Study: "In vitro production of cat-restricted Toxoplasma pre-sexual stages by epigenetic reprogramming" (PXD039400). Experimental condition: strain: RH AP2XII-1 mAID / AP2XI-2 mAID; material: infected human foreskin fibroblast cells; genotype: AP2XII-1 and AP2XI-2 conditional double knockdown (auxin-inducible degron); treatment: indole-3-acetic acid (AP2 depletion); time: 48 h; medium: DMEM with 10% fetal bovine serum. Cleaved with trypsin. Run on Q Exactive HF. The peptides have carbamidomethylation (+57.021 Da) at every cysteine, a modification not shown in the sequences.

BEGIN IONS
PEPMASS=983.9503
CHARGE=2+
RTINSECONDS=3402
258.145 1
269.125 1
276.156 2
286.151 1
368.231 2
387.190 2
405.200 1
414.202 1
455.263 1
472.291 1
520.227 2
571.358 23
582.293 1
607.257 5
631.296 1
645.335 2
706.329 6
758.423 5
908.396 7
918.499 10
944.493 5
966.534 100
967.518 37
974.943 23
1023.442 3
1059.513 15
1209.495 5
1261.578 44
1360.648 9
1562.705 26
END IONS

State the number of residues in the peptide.
It contains 17 residues.

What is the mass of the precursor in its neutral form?
Applying (m/z − 1.00728) × 2 yields 1965.886 Da.

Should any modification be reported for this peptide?
None.

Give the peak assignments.
276.156 is y2 +EK; 405.200 is y3 +E; 520.227 is y4 +D; 607.257 is y5 +S; 706.329 is y6 +V; 908.396 is y8 +SD; 1209.495 is y11 +GED; 286.151 is b2 +ER; 645.335 is b5 +PYV; 758.423 is b6 +L; 944.493 is b8 +GE; 1059.513 is b9 +D; 1261.578 is b11 +SD; 631.296 is b11^2+; 1360.648 is b12 +V; 1562.705 is b14 +SD; 258.145 is y2-H2O; 387.190 is y3-H2O; 269.125 is b2-NH3; 974.943 is precursor-H2O^2+

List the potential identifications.
* ERPYVLGEDSDVSDEEK | secure, 99%

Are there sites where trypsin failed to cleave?
No site was missed.

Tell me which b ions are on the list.
b2, b5, b6, b8, b9, b11, b12 and b14.